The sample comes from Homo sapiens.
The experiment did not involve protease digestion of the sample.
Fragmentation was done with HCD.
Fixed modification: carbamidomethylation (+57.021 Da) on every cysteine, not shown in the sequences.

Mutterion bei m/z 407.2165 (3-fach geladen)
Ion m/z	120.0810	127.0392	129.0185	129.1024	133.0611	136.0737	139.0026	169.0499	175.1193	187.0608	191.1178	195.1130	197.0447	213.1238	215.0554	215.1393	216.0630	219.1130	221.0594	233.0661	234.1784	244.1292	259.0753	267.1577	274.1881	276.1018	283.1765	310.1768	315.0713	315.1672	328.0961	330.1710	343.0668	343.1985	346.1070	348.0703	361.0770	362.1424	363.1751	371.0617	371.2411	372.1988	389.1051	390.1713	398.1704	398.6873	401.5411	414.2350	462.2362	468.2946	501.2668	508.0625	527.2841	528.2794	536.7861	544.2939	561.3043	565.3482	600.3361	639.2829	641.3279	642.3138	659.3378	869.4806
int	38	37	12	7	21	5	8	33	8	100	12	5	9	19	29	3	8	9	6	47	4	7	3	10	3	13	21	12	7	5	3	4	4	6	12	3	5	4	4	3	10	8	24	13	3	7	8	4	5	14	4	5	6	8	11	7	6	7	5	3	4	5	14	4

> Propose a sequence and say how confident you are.
FADKVPKTAEN
Confidence: 0.99

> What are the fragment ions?
m/z 120.0810: imm(F)
m/z 133.0611: y1
m/z 191.1178: a2
m/z 219.1130: b2
m/z 315.1672: internal ADK
m/z 330.1710: y6^2+
m/z 343.1985: internal DKV
m/z 401.5411: p-17^3+
m/z 414.2350: internal ADKV
m/z 462.2362: b4
m/z 501.2668: y9^2+
m/z 527.2841: internal PKTAE
m/z 536.7861: y10^2+
m/z 544.2939: b10^2+
m/z 561.3043: b5
m/z 641.3279: b6-17
m/z 642.3138: y6-17
m/z 659.3378: y6

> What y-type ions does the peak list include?
y1, y6, y9 and y10.

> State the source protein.
Peptidyl-prolyl cis-trans isomerase A (PPIA, P62937), residues 25 to 35.

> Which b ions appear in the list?
b2, b4, b5 and b10.

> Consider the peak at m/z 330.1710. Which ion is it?
The peak at m/z 330.1710 is assigned to y6^2+, which represents the last 6 residues (PKTAEN), charge 2+.